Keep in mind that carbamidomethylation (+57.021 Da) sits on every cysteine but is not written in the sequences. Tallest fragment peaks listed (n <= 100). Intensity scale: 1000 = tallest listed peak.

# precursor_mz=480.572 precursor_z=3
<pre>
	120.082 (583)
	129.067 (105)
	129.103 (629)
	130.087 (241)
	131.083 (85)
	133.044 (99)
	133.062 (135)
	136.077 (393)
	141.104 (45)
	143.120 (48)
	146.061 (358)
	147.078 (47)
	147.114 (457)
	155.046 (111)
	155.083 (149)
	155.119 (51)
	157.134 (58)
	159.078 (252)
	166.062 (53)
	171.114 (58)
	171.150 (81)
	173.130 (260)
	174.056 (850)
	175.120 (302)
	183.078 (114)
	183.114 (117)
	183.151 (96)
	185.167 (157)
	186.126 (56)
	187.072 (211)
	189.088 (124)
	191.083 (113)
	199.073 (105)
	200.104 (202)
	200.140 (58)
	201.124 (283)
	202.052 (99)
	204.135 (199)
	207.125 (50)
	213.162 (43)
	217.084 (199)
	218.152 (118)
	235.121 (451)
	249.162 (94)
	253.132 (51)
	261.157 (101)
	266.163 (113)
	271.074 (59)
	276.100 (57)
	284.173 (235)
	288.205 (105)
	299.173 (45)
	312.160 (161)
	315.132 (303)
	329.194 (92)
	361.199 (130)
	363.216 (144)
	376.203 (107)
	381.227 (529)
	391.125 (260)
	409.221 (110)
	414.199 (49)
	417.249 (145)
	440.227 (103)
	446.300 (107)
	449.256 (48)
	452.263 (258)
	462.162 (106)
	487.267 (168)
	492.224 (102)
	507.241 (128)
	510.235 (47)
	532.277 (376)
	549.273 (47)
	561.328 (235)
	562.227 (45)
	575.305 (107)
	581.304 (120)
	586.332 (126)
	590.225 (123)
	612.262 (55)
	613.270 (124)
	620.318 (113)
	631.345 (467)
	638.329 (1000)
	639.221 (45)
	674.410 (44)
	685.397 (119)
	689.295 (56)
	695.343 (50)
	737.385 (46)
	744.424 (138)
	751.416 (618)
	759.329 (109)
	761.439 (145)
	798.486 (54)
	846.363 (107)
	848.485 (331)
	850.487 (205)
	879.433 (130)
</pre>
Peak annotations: 147.114 y1; 284.173 y2; 381.227 y3; 452.263 y4; 581.304 y5; 638.329 y6; 751.416 y7; 850.487 y8; 276.100 b2; 391.125 b3; 462.162 b4; 590.225 b5; 689.295 b6; 129.103 y1-H2O; 130.087 y1-NH3; 266.163 y2-H2O; 363.216 y3-H2O; 620.318 y6-H2O; 562.227 a5; 299.173 AQV internal; 315.132 DAQ internal; 414.199 DAQV internal
Ranking:
1) GW(diox)DAQVLGEAPHK (prob. 90%)
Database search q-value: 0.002 | Measured neutral mass: 1438.694 Da | Residues whose order the peaks leave open: G1-W2

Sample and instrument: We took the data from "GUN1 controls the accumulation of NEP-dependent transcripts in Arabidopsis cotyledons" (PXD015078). This sample is of Arabidopsis thaliana origin. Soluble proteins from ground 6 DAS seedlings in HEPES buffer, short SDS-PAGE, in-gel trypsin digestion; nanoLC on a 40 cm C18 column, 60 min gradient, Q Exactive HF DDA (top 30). Experimental condition: strain: Col-0; genotype: wild type; material: seedlings (cotyledons); treatment: lincomycin; time: 6 days after sowing; extract: soluble protein fraction. Digest: trypsin.